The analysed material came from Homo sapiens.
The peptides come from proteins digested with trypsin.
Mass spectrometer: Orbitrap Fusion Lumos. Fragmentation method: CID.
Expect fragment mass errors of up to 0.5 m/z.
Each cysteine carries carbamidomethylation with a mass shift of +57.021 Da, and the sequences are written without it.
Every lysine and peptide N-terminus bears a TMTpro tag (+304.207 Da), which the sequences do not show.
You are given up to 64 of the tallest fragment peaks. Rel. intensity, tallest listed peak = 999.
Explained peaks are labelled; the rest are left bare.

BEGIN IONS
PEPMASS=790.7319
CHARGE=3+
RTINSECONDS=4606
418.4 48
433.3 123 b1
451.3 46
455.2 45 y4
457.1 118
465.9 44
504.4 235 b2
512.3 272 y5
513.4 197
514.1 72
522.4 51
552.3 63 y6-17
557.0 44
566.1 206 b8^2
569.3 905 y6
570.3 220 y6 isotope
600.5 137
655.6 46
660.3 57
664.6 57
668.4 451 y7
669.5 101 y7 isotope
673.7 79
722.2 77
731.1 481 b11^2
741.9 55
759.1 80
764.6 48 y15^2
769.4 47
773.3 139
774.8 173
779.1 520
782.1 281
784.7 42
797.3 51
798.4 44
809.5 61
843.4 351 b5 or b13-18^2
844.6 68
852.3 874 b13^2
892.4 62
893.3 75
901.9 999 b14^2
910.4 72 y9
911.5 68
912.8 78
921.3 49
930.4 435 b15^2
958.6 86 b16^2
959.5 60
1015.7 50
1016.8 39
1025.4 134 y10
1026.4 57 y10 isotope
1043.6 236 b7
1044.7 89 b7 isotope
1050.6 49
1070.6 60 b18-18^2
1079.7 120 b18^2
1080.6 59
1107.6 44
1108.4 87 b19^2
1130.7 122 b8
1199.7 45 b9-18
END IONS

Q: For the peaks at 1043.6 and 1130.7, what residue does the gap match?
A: gap=87.1; residue=serine (S); residue mass=87.0

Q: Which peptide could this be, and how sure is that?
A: QAPELSLSSQDLEVGGNQGH
Confidence: firm

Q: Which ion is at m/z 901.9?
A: For m/z 901.9, the assignment is b14^2: the first 14 residues (QAPELSLSSQDLEV), charge 2+.

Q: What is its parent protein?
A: Isoform DFF35 of DNA fragmentation factor subunit alpha (DFFA, O00273-2), residues 249 to 268.

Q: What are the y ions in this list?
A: y4, y5, y6, y7, y9, y10 and y15.